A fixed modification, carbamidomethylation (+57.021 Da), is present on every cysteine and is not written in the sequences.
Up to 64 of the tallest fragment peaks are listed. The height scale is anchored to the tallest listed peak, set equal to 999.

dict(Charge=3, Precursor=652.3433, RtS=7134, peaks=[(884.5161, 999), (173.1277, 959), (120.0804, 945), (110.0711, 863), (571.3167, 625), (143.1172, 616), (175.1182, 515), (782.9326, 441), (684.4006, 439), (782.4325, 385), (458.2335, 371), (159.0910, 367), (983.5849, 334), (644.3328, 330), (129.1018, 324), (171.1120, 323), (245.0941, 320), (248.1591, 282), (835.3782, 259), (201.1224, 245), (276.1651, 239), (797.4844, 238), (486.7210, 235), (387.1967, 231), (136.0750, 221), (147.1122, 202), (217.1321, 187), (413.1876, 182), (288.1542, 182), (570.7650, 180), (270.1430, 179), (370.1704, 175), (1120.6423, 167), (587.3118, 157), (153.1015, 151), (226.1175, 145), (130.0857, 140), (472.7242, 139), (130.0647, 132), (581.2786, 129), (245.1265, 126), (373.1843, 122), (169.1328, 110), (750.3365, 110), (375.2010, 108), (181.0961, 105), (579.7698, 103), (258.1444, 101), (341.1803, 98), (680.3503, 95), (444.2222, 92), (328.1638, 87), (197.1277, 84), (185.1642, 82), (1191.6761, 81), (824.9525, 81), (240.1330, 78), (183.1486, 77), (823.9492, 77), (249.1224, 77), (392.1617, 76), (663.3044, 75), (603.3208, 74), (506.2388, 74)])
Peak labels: y1+ +R (175.1182), y3+ +PD (387.1967), y4+ +A (458.2335), y5+ +L (571.3167), y6+ +I (684.4006), y7+ +L (797.4844), y8+ +S (884.5161), y9+ +V (983.5849), y10+ +H (1120.6423), y11+ +A (1191.6761), y14++ +PQF (782.4325), y16+++ +PM[+15.9949] (603.3208), b2+ +FP (245.1265), b3+ +M[+15.9949] (392.1617), b7+ (835.3782), b8++ +H (486.7210), b10++ +VS (579.7698), y3-NH3+ (370.1704), b3-CH4SO+ (328.1638), b10-H2O++ (570.7650), a2+ (217.1321), int SL-CO (173.1277), int SL (201.1224), int PQ (226.1175), int PM[+15.9949] (245.0941), int PQF (373.1843), int PQFA (444.2222), int PQFAH (581.2786), int PQFAHV (680.3503), immonium H (110.0711), immonium F (120.0804), y14++ 13C (782.9326)
Peptide: FPM[+15.9949]PQFAHVSLILAPDR
Estimated confidence: confident, 99%
Competing matches: none found
Modified residues: oxidation on M3
Elemental formula: C91H139N23O23S
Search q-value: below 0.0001
Order taken from the database: P4-F6, P15-D16

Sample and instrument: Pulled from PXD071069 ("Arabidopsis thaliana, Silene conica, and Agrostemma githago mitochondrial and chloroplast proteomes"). Recorded for this sample: organism: Arabidopsis thaliana; strain: Col-0; material: purified chloroplasts from rosette leaves; time: about 9 weeks after sowing; medium: potting mix, short day (10 h light); extract: PreOmics iST lysis, S-trap tryptic digest. The proteins had been digested by trypsin. Run on Q Exactive HF, fragmented with HCD.